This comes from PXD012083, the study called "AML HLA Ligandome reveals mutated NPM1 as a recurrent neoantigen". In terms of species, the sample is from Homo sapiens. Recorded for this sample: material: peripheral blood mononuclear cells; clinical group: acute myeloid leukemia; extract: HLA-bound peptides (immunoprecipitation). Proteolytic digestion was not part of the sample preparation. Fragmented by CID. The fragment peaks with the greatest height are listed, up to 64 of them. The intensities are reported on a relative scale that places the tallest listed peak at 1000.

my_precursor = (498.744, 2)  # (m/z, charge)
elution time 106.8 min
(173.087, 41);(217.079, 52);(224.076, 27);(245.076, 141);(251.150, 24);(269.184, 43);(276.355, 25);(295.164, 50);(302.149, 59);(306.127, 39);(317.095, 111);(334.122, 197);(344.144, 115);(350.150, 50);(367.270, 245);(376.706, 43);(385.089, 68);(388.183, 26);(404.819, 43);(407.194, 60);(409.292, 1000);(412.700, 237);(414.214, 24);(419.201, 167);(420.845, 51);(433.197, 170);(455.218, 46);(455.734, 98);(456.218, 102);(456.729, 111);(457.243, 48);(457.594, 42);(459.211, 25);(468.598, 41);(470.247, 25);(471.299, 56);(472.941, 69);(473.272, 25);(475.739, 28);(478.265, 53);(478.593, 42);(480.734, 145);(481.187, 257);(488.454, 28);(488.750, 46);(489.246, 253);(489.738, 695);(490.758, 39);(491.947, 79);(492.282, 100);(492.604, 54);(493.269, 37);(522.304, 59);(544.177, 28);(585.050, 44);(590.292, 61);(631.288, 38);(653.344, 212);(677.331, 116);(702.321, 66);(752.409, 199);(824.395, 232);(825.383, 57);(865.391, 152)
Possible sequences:
#1 DEVMRAYL (confidence 99%)
Modified residues: none
Explained intensity: 29%
Bonds covered: 6 of 7
From protein: Actin-related protein 2/3 complex subunit 3 (ARPC3, O15145)
Location: 126-133
Neutral mass: 995.473 Da
Order not fixed by the main ion series: D1-E2
Peak identities:
a2+ 217.079
b2+ 245.076
y2+ 295.164
b3+ 344.144
y6++ 376.706
b7++ 433.197
prec-H2O++ 489.738
y4+ 522.304
b5+ 631.288
y5+ 653.344
b6+ 702.321
y6+ 752.409
b7+ 865.391